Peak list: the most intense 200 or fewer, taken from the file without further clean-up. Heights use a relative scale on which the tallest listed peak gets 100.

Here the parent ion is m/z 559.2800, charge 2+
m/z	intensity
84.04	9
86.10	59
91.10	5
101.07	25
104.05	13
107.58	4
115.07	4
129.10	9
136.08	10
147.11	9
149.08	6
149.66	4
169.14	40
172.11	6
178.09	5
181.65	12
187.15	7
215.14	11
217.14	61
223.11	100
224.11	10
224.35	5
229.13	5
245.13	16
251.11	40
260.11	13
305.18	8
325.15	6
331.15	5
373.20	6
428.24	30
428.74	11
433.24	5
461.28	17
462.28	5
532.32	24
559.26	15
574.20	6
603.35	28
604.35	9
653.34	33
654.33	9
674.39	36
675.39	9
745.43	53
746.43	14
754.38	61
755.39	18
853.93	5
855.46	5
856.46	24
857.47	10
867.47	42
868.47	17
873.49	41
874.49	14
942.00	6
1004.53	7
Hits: {"SYITGYQASK": "99%"}
Modified residues: none
Calculated monoisotopic mass: 1116.5451 Da
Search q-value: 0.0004
Peak assignments: imm(Q-NH3) (84.04), imm(L/I) (86.10), imm(Q) (101.07), y1-H2O (129.10), imm(Y) (136.08), y1 (147.11), a2 (223.11), a2 M+1 (224.11), b2 (251.11), y3 (305.18), y4 (433.24), y6 (653.34), y6 M+1 (654.33), y7 (754.38), y7 M+1 (755.39), y8 (867.47), y8 M+1 (868.47)
Likely also present: IMQAAAASNLK, charge 2, m/z 559.31; its peaks: b2 (245.13), b3 (373.20), y4 (461.28), y5 (532.32), y6 (603.35), y7 (674.39), y8 (745.43), y9 (873.49), y10 (1004.53)

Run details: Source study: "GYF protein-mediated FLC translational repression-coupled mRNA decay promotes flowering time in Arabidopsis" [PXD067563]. In terms of species, the sample is from Arabidopsis thaliana. GFP-Trap immunoprecipitation followed by mass spectrometry was used to identify proteins interacting with the GYF1 protein, which regulates FLC mRNA decay and translation and thereby flowering time in Arabidopsis. One-week-old gyf-1 seedlings complemented with pGYF1-GYF1-GFP were compared with wild-type seedlings lacking the GFP fusion, which served as a background control. Conditions of this sample: material: seedlings; time: 1 week old; genotype: wild type; treatment: GFP-Trap pull-down; extract: GFP-Trap immunoprecipitate, on-bead digest. Protease for the digest: trypsin. Acquired on Orbitrap Eclipse with HCD.